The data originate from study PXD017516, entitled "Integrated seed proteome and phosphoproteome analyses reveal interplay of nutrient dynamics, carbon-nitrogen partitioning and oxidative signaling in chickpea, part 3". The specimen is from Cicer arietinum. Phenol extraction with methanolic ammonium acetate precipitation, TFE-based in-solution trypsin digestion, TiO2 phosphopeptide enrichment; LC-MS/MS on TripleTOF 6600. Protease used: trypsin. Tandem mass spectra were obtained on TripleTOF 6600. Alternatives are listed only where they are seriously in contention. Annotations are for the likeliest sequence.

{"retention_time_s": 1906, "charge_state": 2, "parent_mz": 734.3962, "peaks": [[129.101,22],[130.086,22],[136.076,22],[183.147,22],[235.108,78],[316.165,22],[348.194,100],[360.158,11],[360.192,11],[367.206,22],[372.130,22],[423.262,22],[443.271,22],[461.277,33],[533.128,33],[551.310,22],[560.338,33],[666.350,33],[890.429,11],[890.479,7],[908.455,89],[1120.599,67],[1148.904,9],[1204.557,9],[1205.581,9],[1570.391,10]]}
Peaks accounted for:
m/z 423.262: y3+ +YIK
m/z 551.310: y4+ +Q
m/z 666.350: y5+ +D
m/z 908.455: y7+ +QN
m/z 1120.599: y9+ +LV
m/z 235.108: b2+ +SF
m/z 348.194: b3+ +L
m/z 461.277: b4+ +L
m/z 560.338: b5+ +V
m/z 130.086: y1-NH3+
m/z 890.429: y7-H2O+
m/z 443.271: b4-H2O+
m/z 136.076: imm(Y)
What it could be:
1) SFLLVQNDQYIK | 99%
Chemical formula: C68H106N16O20
Matched intensity: 72%
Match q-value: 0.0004
Neutral mass: 1466.778 Da
Residues the ladder does not order: S1-F2, Q6-N7, Y10-K12